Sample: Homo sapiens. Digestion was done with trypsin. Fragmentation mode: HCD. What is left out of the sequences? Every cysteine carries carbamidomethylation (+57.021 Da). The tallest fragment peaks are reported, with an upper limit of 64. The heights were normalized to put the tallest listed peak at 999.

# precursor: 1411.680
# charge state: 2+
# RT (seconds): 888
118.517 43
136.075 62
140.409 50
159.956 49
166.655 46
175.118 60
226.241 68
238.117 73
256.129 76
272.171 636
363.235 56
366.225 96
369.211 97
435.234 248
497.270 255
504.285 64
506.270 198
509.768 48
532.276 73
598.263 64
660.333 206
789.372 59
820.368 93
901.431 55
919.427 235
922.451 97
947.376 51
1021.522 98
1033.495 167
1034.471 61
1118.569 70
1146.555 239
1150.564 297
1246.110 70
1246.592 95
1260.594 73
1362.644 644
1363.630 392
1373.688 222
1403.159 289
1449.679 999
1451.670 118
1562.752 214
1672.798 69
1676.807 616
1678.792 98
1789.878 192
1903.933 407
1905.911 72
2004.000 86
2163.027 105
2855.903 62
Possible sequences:
- YPASLQCVNINISPDEVCQKAYPR	very high
Modified residues: only the fixed ones
Formula: C122H192N34O39S2
Bond coverage: 17 of 23
From protein: Kallikrein-14 (KLK14, Q9P0G3)
Location: 174-197
Fragment ions:
175.118: y(1)
272.171: y(2)
435.234: y(3)
506.270: y(4)
922.451: y(7)
1021.522: y(8)
1150.564: y(9)
1362.644: y(11)
1449.679: y(12)
1562.752: y(13)
1676.807: y(14)
1789.878: y(15)
1903.933: y(16)
2163.027: y(18)
1246.110: y(21)²⁺
532.276: b(5)
660.333: b(6)
820.368: b(7)
919.427: b(8)
1146.555: b(10)
1260.594: b(11)
1373.688: b(12)
1672.798: b(15)
901.431: b(8)-H2O
1118.569: a(10)
1403.159: parent-NH3²⁺
238.117: int. PAS-H2O
256.129: int. PAS
369.211: int. PASL
497.270: int. PASLQ
136.075: immonium Y